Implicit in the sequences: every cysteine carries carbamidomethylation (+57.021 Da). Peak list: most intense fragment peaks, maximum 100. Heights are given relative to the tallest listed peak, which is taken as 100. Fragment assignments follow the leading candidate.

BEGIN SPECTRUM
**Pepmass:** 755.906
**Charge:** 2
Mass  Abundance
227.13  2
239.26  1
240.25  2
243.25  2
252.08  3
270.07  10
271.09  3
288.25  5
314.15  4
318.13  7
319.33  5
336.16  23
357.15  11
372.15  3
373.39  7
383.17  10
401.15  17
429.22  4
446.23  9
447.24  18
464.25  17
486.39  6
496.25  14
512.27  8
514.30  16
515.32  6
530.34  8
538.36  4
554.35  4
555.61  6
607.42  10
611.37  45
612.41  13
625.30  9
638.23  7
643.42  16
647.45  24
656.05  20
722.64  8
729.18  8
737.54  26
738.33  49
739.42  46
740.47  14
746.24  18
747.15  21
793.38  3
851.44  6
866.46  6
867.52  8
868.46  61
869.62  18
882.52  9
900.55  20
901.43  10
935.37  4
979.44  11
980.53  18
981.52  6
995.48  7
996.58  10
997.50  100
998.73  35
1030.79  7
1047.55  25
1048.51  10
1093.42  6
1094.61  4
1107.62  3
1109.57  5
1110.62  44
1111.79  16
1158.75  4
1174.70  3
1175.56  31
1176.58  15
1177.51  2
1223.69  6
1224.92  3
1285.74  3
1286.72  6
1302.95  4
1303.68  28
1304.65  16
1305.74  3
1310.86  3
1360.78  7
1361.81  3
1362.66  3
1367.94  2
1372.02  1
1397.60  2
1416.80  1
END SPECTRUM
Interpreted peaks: 997.50 (y8) | 868.46 (y7) | 739.42 (y6) | 611.37 (y5) | 1110.62 (y9) | 1175.56 (b10) | 1303.68 (b11) | 1047.55 (b9) | 336.16 (y3) | 747.15 (prec-H2O²⁺) | 900.55 (b8) | 656.05 (y11²⁺) | 447.24 (y4-NH3) | 980.53 (y8-NH3) | 869.62 (y7 iso1) | 401.15 (b4) | 464.25 (y4) | 1304.65 (b11 iso1) | 643.42 (b6) | 514.30 (b5) | 1111.79 (y9 iso1) | 1176.58 (b10 iso1) | 740.47 (y6 iso1) | 496.25 (b5-H2O) | 612.41 (y5 iso1) | 979.44 (y8-H2O) | 901.43 (b8 iso1) | 383.17 (b4-H2O) | 270.07 (b3-H2O) | 1048.51 (b9 iso1) | 882.52 (b8-H2O) | 446.23 (y4-H2O) | 625.30 (b6-H2O) | 373.39 (a4) | 1360.78 (b12) | 318.13 (y3-H2O) | 1223.69 (y10) | 851.44 (y7-NH3) | 486.39 (a5) | 515.32 (b5 iso1) | 981.52 (y8-NH3 iso1) | 1286.72 (b11-NH3) | 288.25 (b3) | 1361.81 (b12 iso1) | 1285.74 (b11-H2O)
Proposed peptide: ISSLLEEQFQQGK(+4)
Estimated confidence: almost certain, 99%
Modifications: a SILAC label on K13 | Chemical formula: C66H103[2H]4N17O23 | Intensity explained: 70% | Cleavages seen: 11 of 12 | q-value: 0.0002 | Protein's organism: Homo sapiens

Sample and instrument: Organism of origin: Homo sapiens. The sample: strain: Flp-In T-REx 293; material: cells; time: 3 h induction. The digestion used trypsin. What were the spectra measured on? LTQ Orbitrap Elite. Low-resolution MS/MS; allow 0.5 m/z on fragment masses.